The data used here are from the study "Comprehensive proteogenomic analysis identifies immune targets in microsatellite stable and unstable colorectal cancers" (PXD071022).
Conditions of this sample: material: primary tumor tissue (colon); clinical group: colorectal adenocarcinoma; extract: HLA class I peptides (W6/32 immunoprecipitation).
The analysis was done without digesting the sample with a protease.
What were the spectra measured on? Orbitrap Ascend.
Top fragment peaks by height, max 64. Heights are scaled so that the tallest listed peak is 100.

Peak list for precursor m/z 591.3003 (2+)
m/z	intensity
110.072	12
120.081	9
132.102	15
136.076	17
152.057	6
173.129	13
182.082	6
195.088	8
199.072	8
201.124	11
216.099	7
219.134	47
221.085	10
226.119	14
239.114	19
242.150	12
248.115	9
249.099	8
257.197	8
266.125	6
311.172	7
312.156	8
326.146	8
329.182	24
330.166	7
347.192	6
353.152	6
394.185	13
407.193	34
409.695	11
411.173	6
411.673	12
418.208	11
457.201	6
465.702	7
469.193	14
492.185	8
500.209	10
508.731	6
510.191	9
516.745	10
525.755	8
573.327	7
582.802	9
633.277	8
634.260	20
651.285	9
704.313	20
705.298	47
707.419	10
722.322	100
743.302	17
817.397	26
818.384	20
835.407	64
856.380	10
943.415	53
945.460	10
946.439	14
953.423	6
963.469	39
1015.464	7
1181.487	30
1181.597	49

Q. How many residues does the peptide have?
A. A total of 10 residues.

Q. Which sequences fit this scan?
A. QHQQEALQSL (firm, 99%)

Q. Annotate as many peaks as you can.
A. b(6) (722.322) | b(7) (835.407) | precursor (1181.597) | y(2) (219.134) | b(6)-NH3 (705.298) | b(8) (963.469) | b(7)-H2O (817.397) | y(3)-H2O (329.182) | b(7)-NH3 (818.384) | b(5)-NH3 (634.260) | b(6)-H2O (704.313) | y(1) (132.102) | b(8)-NH3 (946.439) | b(3) (394.185) | immonium H (110.072) | int. LQ (242.150) | b(7)-NH3²⁺ (409.695) | b(7)²⁺ (418.208) | y(2)-H2O (201.124) | b(9)-H2O²⁺ (516.745) | b(8)-H2O (945.460) | b(5) (651.285) | b(2)-H2O (248.115) | b(5)-H2O (633.277) | b(2)-NH3 (249.099) | b(9)²⁺ (525.755) | b(5)²⁺ (326.146) | y(3)-NH3 (330.166) | int. QS (216.099) | b(2) (266.125) | y(3) (347.192) | b(6)-NH3²⁺ (353.152) | int. QQEA (457.201)

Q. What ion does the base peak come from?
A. m/z 722.322 is labelled b(6), which refers to the first 6 residues (QHQQEA), charge 1+.

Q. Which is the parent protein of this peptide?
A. Solute carrier family 35 member E2B (SLC35E2B, P0CK96), residues 372 to 381.

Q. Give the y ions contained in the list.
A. y1, y2 and y3.